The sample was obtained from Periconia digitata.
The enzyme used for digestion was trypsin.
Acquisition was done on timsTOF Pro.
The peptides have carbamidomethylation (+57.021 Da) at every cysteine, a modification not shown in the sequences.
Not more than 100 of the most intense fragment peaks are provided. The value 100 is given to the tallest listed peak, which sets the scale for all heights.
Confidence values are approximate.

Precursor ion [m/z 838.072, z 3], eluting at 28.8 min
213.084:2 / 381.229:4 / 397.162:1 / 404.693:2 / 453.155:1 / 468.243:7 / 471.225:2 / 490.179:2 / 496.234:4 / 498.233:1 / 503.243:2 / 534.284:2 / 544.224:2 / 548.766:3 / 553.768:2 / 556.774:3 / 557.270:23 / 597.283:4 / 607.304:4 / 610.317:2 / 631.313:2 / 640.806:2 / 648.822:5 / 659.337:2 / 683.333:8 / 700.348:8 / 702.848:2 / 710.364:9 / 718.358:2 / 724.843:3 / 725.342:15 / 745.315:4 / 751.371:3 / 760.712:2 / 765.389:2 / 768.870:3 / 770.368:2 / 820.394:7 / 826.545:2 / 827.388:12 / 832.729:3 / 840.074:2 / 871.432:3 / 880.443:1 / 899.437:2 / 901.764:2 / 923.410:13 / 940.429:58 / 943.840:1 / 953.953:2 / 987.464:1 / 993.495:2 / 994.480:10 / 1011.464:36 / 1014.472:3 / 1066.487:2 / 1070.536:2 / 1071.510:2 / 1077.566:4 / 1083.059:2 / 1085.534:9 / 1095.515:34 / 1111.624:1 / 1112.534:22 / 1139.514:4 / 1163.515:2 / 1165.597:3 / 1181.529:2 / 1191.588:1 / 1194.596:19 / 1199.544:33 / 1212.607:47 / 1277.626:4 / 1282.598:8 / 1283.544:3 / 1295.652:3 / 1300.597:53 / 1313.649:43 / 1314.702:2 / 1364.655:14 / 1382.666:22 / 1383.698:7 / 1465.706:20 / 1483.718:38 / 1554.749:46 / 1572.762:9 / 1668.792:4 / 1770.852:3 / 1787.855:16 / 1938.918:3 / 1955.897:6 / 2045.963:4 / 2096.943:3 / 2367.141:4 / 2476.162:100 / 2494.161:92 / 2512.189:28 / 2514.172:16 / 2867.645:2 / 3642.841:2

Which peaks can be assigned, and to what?
* 468.24 = y4
* 610.32 = y6 +AA
* 725.34 = y7 +D
* 940.43 = y9 +NT
* 1011.46 = y10 +A
* 1199.54 = y12 +ST
* 1300.60 = y13 +T
* 496.23 = b5
* 597.28 = b6 +T
* 710.36 = b7 +L
* 1212.61 = b12
* 1313.65 = b13 +T
* 1572.76 = b16 +STA
* 1787.86 = b18 +NT
* 404.69 = y8-H2O^2
* 923.41 = y9-NH3
* 1181.53 = y12-H2O
* 1282.60 = y13-H2O
* 880.44 = b9-H2O
* 994.48 = b10-H2O
* 1095.52 = b11-H2O
* 1194.60 = b12-H2O
* 1295.65 = b13-H2O
* 1382.67 = b14-H2O
* 1483.72 = b15-H2O
* 1554.75 = b16-H2O
* 1668.79 = b17-H2O
* 1770.85 = b18-NH3
* 1955.90 = b20-H2O
* 2512.19 = prec
* 213.08 = int(PD)

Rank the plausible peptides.
  VPDPSTLTSNTVTSTANTDAASYAK: 0.98

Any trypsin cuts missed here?
It has none.